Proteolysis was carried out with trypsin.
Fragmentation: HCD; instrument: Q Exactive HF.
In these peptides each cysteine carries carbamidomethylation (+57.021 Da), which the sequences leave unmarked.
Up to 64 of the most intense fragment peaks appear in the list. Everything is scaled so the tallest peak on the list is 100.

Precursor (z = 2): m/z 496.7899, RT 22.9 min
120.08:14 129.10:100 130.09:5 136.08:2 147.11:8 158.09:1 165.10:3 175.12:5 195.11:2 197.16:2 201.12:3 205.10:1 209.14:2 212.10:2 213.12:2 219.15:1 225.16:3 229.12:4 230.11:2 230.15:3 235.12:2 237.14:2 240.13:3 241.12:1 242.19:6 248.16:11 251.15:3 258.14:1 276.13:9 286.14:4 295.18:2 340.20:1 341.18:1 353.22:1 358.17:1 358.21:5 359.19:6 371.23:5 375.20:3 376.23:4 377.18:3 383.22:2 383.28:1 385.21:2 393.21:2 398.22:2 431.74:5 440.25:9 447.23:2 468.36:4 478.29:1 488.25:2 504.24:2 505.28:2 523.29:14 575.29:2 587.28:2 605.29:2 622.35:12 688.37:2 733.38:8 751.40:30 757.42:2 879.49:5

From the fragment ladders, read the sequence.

The neutral mass calculated from the precursor m/z 496.7899 and charge 2+ is 991.565 Da.

y-ion ladder, read starting at the C-terminus, from H2O plus a proton (19.018):
y1 147.11: +128.09 = K
y2 248.16: +101.05 = T
y4 523.29: +275.13 = possibly F + Q, or K + M(+15.99) (order not shown)
y5 622.35: +99.06 = V
y6 751.40: +129.05 = E
y7 879.49: +128.09 = K
Last y ion to MH+: 113.08 = L/I

Series: b; read from: N-terminus; start: a proton (1.007):
b2 242.19: +241.18 = possibly K + L/I (order not shown)
b3 371.23: +129.04 = E

Combined: LKEV{275.13}TK. These steps give only the mass of each gap. Any L could be I.

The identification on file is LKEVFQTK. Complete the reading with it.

FQ weighs 275.127, for the gap of 275.13.
The whole peptide comes to 991.570 Da, against 991.565 measured.

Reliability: very strong
Peak annotations: 129.10 (y1-H2O), 751.40 (y6), 120.08 (F immonium), 523.29 (y4), 622.35 (y5), 248.16 (y2), 276.13 (int. FQ), 440.25 (y7(2+)), 147.11 (y1), 733.38 (y6-H2O), 359.19 (y3-NH3), 242.19 (b2), 431.74 (y7-NH3(2+)), 371.23 (b3), 130.09 (y1-NH3), 879.49 (y7), 229.12 (int. EV), 240.13 (int. KE-H2O), 201.12 (int. EV-CO), 230.15 (y2-H2O), 377.18 (int. FQT), 375.20 (int. VFQ), 225.16 (b2-NH3), 505.28 (y4-H2O), 212.10 (int. QT-H2O), 230.11 (int. QT), 353.22 (b3-H2O), 258.14 (int. KE)